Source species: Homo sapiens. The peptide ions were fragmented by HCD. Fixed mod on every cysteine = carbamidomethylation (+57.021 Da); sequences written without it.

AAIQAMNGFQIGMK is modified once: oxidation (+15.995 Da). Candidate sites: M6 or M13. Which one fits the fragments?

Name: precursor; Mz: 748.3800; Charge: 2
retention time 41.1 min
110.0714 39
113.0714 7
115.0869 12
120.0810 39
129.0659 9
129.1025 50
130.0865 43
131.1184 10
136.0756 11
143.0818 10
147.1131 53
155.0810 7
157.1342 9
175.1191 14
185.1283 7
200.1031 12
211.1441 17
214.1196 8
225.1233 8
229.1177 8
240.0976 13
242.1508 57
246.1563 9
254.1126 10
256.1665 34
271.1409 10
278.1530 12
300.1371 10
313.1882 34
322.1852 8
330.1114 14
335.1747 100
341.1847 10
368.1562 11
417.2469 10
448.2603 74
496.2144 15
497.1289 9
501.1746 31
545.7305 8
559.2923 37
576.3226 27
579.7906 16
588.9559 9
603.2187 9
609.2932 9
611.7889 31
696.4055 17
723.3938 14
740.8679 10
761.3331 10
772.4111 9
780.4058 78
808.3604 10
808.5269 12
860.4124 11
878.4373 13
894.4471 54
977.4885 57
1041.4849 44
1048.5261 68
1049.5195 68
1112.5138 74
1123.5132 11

It sits on M6: AAIQAM[Oxidation]NGFQIGMK. For y3 at 335.1747, y4 at 448.2603 and y7 at 780.4058, M6 gives a match and placement on M13 gives none.

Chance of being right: 0.90
Fragment matches:
y3	335.1747
y7	780.4058
y4	448.2603
y10	1112.5138
y10-CH4SO	1048.5261
y9-CH4SO	977.4885
int(IQ)	242.1508
y8	894.4471
y1	147.1131
y1-H2O	129.1025
y9	1041.4849
y1-NH3	130.0865
imm(F)	120.0810
y5-NH3	559.2923
int(AIQ)	313.1882
b3	256.1665
y5	576.3226
y6	723.3938
int(QA)	200.1031
y2	278.1530
a2	115.0869
b2	143.0818
int(AI-CO)	157.1342
int(AI)	185.1283